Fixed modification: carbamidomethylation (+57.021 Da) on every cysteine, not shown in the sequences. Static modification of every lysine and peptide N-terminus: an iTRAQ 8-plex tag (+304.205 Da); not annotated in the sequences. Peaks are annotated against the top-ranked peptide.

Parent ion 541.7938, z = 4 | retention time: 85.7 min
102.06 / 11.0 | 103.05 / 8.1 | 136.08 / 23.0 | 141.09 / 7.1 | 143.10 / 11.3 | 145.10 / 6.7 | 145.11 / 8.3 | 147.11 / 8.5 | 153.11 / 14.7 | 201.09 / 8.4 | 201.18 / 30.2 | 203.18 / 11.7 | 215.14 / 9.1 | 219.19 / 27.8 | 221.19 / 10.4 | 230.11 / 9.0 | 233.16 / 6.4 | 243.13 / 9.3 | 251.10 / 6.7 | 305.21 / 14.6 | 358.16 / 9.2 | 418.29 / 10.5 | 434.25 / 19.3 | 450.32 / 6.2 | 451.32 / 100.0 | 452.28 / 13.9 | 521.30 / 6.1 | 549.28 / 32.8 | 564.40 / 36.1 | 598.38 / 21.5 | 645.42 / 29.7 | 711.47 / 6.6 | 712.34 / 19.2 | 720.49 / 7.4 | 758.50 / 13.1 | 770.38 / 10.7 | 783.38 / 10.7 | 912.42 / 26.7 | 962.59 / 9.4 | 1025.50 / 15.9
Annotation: 451.32 (y1 +K), 564.40 (y2 +L), 711.47 (y3 +F), 434.25 (b1 +E), 549.28 (b2 +N(+0.98)), 712.34 (b3 +Y), 783.38 (b4 +A), 912.42 (b5 +E), 1025.50 (b6 +L), 201.09 (internal-AE), 215.14 (internal-EL-28), 243.13 (internal-EL), 358.16 (internal-LED), 102.06 (imm. E), 136.08 (imm. Y), 305.21 (tag ion)
Likeliest peptide: EN(+0.98)YAELLEDAFLK
How sure: 0.99
PTMs: deamidation on N2; Formula: C85[13C]14H154N20[15N]2O31; Theoretical neutral mass: 2163.1561 Da; Share of listed intensity explained: 54%; Backbone bonds with an ion: 9 of 12; From protein: Collagen alpha-1(VI) chain (COL6A1, P12109); Protein positions: 791-803; Protein's organism: Homo sapiens; Observed mass: 2163.146 Da

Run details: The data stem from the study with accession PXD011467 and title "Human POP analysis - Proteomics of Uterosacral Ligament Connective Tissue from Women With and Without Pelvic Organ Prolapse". Species: Homo sapiens. Sample conditions: material: uterosacral ligament connective tissue. Proteins were cut into peptides with trypsin. Spectra from Q Exactive.